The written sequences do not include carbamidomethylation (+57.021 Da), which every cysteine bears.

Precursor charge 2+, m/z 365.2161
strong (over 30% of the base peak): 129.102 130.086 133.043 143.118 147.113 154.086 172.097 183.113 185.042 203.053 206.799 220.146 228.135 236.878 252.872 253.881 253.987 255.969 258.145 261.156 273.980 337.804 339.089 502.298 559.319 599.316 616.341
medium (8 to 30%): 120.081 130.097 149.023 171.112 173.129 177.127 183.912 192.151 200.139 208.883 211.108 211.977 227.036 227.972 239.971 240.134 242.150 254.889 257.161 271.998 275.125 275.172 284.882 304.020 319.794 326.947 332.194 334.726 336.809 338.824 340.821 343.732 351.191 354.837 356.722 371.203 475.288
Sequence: LGNINAK
Confidence: possible
Next best: LGGQINK (unlikely)
More than one sequence is compatible with the scan.
Observed mass: 728.418 Da
What each peak is, taking the likeliest candidate:
- 147.11: y1
- 332.19: y3
- 559.32: y5
- 616.34: y6
- 171.11: b2
- 129.10: y1-H2O
- 130.09: y1-NH3
- 200.14: y2-H2O
- 599.32: y6-NH3
- 143.12: a2
- 257.16: a3

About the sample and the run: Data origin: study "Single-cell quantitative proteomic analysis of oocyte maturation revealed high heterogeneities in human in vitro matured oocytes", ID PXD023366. The analysed material came from Homo sapiens. Conditions of this sample: material: oocyte (single cell); time: metaphase II; treatment: in vitro maturation. The digestion used trypsin. Acquisition: HCD on Q Exactive HF.